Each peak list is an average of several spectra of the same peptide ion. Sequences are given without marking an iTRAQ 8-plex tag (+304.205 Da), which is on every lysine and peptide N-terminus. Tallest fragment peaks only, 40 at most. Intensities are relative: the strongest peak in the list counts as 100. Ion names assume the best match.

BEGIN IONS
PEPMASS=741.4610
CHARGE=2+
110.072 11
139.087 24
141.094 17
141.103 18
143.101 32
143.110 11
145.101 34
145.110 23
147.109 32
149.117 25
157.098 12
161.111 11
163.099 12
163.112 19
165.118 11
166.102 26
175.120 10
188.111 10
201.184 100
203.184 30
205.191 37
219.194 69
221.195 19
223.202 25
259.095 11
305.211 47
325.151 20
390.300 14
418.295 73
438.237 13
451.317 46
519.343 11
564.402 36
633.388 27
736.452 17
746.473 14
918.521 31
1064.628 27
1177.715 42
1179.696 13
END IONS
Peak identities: y1+ +K at 451.317; y2+ +L at 564.402; y4+ +GD at 736.452; y7+ +TNL at 1064.628; b1+ +I at 418.295; b2+ +T at 519.343; b3+ +N at 633.388; b4+ +L at 746.473; b6+ +GD at 918.521; a1+ at 390.300; whole tag at 305.211
Leading candidate: ITNLGDLK, probability 99%
Bond coverage: 6 of 7 | Source protein: Riboflavin synthase (ribC, P0AFU8) | Residues: 70-77 | Order not shown by the fragments: G5-D6

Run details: Sample from Escherichia coli. MS2 fragmentation method: HCD.